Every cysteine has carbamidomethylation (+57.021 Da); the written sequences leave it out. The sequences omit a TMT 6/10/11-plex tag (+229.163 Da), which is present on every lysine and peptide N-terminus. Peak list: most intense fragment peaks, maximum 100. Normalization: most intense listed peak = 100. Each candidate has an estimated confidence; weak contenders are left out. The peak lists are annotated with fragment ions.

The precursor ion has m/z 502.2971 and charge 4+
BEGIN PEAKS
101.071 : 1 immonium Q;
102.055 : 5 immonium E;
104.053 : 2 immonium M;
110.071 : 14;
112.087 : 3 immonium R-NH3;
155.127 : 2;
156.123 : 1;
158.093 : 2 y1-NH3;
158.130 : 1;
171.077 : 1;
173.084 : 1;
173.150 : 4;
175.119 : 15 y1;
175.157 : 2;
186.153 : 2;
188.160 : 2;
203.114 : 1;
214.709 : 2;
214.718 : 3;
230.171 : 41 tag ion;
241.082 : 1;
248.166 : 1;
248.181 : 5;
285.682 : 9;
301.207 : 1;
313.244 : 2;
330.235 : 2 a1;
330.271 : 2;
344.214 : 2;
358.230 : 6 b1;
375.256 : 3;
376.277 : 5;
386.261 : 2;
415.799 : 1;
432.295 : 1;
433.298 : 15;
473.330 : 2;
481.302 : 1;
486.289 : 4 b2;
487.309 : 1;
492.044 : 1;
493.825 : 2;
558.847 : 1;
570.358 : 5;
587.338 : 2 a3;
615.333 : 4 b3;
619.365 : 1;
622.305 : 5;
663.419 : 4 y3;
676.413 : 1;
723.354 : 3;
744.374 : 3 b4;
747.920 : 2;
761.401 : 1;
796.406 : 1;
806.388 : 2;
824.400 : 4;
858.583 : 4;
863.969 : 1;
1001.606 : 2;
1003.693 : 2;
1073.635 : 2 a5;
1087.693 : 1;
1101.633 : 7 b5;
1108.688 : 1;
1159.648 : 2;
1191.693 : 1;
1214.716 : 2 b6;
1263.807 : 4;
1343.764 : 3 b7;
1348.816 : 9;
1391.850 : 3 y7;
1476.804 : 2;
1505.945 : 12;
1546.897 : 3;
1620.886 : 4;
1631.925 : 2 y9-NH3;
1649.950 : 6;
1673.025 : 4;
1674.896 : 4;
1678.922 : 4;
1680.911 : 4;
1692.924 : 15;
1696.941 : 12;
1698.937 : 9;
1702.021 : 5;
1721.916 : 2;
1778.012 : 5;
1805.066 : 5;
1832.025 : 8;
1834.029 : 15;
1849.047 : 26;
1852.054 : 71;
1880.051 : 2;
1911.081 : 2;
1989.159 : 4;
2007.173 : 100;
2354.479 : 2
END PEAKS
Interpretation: QQEEKIEKMR [probable, 90%]
Modifications: only the fixed ones
Calculated monoisotopic mass: 2005.1599 Da
Precursor mass error: -0.3 ppm
Share of listed intensity explained: 19%
Cleavages seen: 8 of 9
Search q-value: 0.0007
Measured neutral mass: 2005.159 Da

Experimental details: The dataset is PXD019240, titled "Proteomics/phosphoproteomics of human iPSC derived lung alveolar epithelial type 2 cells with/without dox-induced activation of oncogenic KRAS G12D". Taxonomy: Homo sapiens. Sample details: strain: iPSC line with NKX2-1 GFP and SFTPC tdTomato reporters; material: iPSC-derived alveolar epithelial type 2 cells; genotype: doxycycline-inducible KRAS G12D in AAVS1; extract: whole proteome; tmt mix: doxycycline vs vehicle. The sample was digested using trypsin. These spectra were measured on Q Exactive HF-X. Fragments with a clear isotope pattern were recalculated as singly charged ions.